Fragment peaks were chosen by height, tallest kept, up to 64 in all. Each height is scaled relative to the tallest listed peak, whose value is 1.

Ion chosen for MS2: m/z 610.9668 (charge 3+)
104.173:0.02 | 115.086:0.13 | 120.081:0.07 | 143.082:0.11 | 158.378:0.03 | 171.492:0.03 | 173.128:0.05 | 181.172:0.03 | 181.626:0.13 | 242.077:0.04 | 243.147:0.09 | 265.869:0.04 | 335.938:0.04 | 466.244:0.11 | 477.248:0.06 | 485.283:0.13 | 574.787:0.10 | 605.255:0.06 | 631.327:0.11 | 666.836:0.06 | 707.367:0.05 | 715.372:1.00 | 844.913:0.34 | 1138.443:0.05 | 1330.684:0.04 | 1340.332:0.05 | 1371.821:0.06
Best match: AAGSDPALWQRPDSFGR
How sure: 0.90
Other candidates: none found
PTMs: none | Calculated mass: 1829.8809 Da | Error: -1.3 ppm | Intensity explained: 65% | Bond coverage: 5 of 16 | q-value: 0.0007 | Precursor neutral mass: 1829.879 Da | Order not fixed by the main ion series: G3-D5, P6-A7, W9-D13, S14-R17
Ion assignments: y12^2 715.372; y15^2 844.913; a2 115.086; y4 466.244; b2 143.082; y10^2 631.327; y9^2 574.787; immonium F 120.081

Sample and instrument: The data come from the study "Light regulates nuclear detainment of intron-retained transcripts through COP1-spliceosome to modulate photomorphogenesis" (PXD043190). Sample species: Arabidopsis thaliana. Experimental condition: genotype: DCS2 overexpression (YFP tag); treatment: immunoprecipitation bait DCS2 (YFP tag). Peptides were produced with trypsin as the protease. The peptide ions were fragmented by HCD; the mass spectrometer was Orbitrap Fusion.